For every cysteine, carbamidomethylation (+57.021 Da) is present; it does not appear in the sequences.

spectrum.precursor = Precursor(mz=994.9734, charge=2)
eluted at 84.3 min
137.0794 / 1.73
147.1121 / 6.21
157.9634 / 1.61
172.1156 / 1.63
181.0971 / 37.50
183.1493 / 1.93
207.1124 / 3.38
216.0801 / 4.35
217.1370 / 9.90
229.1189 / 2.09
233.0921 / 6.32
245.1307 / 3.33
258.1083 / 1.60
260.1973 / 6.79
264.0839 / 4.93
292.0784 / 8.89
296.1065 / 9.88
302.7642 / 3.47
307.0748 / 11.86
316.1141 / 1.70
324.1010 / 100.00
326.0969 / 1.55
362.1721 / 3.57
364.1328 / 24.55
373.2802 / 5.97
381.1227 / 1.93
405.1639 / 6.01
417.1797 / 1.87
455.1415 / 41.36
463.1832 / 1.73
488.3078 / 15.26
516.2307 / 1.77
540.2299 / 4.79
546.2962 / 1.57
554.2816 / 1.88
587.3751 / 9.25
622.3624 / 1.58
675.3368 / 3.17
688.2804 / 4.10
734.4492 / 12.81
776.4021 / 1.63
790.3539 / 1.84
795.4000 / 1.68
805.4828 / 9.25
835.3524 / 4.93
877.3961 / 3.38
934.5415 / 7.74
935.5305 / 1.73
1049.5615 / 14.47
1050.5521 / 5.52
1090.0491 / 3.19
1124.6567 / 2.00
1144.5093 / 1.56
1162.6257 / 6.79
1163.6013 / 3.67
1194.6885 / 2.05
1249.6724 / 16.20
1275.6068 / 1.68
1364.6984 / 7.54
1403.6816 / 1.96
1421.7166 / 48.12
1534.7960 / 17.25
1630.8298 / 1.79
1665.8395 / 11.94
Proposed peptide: YCMIGDSLDEAFVDLIK
How sure: very high, 99%
Next best: none
Elemental formula: C88H137N19O29S2
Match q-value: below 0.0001
Precursor neutral mass: 1987.932 Da
Order not shown by the fragments: Y1-C2, D9-E10
Fragment assignments:
y1	147.1121
y2	260.1973
y3	373.2802
y4	488.3078
y5	587.3751
y6	734.4492
y7	805.4828
y9	1049.5615
y10	1162.6257
y11	1249.6724
y12	1364.6984
y13	1421.7166
y14	1534.7960
y15	1665.8395
b2	324.1010
b3	455.1415
a2	296.1065
internal-MI-28	217.1370
internal-LD	229.1189
internal-MI	245.1307
internal-CM-28	264.0839
internal-CM	292.0784
internal-DEA	316.1141
internal-FVD	362.1721
internal-CMI	405.1639
internal-MIGD	417.1797
internal-DEAF	463.1832

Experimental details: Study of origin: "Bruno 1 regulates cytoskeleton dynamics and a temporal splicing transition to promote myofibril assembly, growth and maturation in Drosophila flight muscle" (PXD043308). Source organism: Drosophila melanogaster. Conditions of this sample: material: flight muscle. Cleavage enzyme: trypsin. The mass spectrometer used was Q Exactive HF, with HCD as the fragmentation method.